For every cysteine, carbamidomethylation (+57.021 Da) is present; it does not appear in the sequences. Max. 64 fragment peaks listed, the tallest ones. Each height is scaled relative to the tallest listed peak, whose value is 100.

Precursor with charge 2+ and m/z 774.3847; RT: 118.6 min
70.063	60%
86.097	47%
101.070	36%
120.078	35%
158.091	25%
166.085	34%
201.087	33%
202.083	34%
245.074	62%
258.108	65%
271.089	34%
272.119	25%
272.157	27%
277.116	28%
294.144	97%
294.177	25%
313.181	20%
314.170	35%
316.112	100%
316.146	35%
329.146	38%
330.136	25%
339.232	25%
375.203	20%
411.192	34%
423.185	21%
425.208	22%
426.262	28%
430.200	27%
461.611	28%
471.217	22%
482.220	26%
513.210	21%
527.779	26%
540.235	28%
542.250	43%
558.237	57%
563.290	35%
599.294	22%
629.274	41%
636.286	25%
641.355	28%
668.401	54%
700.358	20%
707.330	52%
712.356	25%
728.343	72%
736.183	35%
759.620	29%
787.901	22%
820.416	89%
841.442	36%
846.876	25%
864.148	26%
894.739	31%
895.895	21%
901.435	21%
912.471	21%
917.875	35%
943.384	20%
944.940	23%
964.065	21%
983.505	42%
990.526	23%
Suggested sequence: DEALEAVLAAAAEQF
Assignment confidence: high, 99%
PTMs: none
Calculated mass: 1546.7515 Da
Bond coverage: 11 of 14
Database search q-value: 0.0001
Source protein: DNA-binding protein (HFX_2883, I3R8J3)
Species: Haloferax mediterranei
Ion assignments:
- 86.10: L/I immonium
- 101.07: Q immonium
- 120.08: F immonium
- 166.09: y1
- 201.09: int EA
- 245.07: b2
- 258.11: int EQ
- 277.12: y2-NH3
- 294.14: y2
- 314.17: int EAL
- 316.11: b3
- 329.15: int AEQ
- 423.19: y3
- 540.24: b5-H2O
- 558.24: b5
- 629.27: b6
- 636.29: y6
- 707.33: y7
- 728.34: b7
- 820.42: y8
- 912.47: b9
- 983.51: b10
- 990.53: y10

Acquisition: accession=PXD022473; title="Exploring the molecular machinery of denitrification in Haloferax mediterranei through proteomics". Sample source (organism): Haloferax mediterranei ATCC 33500. Sample details: strain: R-4 (ATCC 33500); material: membrane fraction (detergent micelles); genotype: wild type; treatment: anaerobic with 50 mM nitrate (denitrifying); time: 6 days anaerobic incubation; medium: 20% salt water with 0.5% yeast extract; extract: Triton X-100 solubilised membrane proteins; method: reversed-phase peptide LC, positive ESI QTOF, Auto MS/MS. Protein cleavage by trypsin. The experiment used CID for fragmentation.